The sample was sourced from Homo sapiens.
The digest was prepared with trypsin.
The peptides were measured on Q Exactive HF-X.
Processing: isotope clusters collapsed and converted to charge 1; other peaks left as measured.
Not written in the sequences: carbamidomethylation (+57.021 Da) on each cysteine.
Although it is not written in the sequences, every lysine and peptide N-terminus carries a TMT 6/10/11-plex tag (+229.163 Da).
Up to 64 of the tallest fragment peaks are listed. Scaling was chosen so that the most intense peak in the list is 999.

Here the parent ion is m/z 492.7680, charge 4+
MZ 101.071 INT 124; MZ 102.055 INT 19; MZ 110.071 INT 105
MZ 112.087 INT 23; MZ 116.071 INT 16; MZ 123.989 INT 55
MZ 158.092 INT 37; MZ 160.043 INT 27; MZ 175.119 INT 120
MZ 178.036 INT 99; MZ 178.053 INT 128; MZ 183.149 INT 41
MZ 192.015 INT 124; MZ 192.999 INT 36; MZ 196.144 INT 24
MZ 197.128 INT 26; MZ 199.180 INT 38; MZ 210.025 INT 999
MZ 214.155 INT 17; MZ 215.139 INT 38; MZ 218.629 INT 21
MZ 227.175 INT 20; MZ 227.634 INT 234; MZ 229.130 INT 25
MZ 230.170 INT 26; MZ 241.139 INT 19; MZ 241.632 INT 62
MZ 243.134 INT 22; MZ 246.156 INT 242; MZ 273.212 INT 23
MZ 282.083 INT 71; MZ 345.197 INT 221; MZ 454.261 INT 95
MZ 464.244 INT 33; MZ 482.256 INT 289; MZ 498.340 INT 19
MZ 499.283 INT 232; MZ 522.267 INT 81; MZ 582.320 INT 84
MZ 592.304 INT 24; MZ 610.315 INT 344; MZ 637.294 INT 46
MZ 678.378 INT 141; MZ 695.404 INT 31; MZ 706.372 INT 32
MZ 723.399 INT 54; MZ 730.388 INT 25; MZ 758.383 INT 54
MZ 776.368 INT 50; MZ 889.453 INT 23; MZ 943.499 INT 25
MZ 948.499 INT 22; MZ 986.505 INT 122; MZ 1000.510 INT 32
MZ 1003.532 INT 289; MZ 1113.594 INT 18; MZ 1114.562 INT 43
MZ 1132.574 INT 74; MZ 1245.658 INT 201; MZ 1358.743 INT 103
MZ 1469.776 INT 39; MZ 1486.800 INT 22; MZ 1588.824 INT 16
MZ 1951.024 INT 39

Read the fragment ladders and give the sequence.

The 4+ precursor ion, m/z 492.7680, has neutral mass 1967.043 Da.

Reading from the C-terminal end, the y series starts at water plus a proton (19.018):
y1 175.119: +156.101 = R
y2 246.156: +71.037 = A
y4 522.267: +276.111 = perhaps E + F (order unknown)
y5 637.294: +115.027 = D
y? 1003.532: +366.238 = a stretch that the mass alone does not identify
y? 1132.574: +129.042 = E
y? 1245.658: +113.084 = L/I
y? 1358.743: +113.085 = L/I
y? 1486.800: +128.057 = Q
Remaining mass between the last y ion and MH+: 481.25 = perhaps D + H, after taking off the terminal +229.16 (order unknown)

The b-ion series, read from the N-terminus, with a start of 1.007 (one proton):
b1 345.197: +344.190 = D with the terminal +229.16
b2 482.256: +137.059 = H
b3 610.315: +128.059 = Q
b4 723.399: +113.084 = L/I

From these steps alone: DHQLLE<366.238>D<276.111>AR. L stands for leucine or isoleucine, which have the same mass.

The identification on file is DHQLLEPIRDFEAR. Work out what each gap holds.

PIR accounts for the 366.238 gap (calc. 366.238).
FE accounts for the 276.111 gap (calc. 276.111).
The whole peptide comes to 1967.043 Da, against 1967.043 measured.

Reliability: 99%
Fragment annotation:
b3+ 610.32
b2+ 482.26
y8+ 1003.53
y2+ 246.16
b1+ 345.20
y10+ 1245.66
imm(Q) 101.07
y8-NH3+ 986.51
y1+ 175.12
imm(H) 110.07
y11+ 1358.74
a2+ 454.26
a3+ 582.32
y4+ 522.27
y9+ 1132.57
b2++ 241.63
b4+ 723.40
int. PIRDFE 758.38
y6-NH3+ 776.37
y5+ 637.29
y9-H2O+ 1114.56
y12-NH3+ 1469.78
int. LE-CO 215.14
int. LL-CO 199.18
y1-NH3+ 158.09
b2-H2O+ 464.24
b4-NH3+ 706.37
a4+ 695.40
whole tag 230.17
y2-NH3+ 229.13
b3-H2O+ 592.30
y7-NH3+ 889.45
imm(R-NH3) 112.09
int. LE 243.13
b6-NH3+ 948.50
y12+ 1486.80
int. LL 227.18
imm(E) 102.06